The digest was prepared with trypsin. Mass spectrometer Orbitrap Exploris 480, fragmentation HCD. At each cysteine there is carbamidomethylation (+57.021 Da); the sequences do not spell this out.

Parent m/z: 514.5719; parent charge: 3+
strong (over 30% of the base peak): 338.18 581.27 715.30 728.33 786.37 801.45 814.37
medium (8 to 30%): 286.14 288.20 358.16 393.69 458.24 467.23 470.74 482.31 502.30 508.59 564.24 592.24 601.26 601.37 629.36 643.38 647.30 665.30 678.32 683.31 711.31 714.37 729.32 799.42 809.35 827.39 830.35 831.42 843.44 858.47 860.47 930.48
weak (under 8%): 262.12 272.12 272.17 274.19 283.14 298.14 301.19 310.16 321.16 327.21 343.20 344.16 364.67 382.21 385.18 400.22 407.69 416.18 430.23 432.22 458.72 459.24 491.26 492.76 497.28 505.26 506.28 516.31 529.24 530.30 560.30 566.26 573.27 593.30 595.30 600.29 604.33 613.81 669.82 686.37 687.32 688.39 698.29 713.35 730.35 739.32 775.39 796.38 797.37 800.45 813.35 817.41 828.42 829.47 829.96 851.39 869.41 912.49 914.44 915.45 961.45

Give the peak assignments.
y2: 338.18
y3: 467.23
y4: 581.27
y5: 728.33
y5++: 364.67
y9++: 613.81
y10++: 678.32
b5: 601.26
b6: 715.30
b6++: 358.16
b7: 814.37
b7++: 407.69
b8: 961.45
y2-NH3: 321.16
y4-NH3: 564.24
y5-NH3: 711.31
y10-NH3++: 669.82
b6-NH3: 698.29
b9-H2O++: 529.24
a7: 786.37
int. FN: 262.12

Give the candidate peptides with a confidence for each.
- DAERENVFNEYR (prob. 0.99)

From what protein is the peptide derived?
Transcription termination/antitermination protein NusA (nusA, A0AAE6KRH6), residues 155 to 166.

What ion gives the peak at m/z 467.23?
Identity of m/z 467.23: y3 - the last 3 residues (EYR), charge 1+.

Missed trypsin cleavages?
The enzyme failed to cut after R4, giving a count of 1.

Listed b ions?
b5, b6, b7 and b8.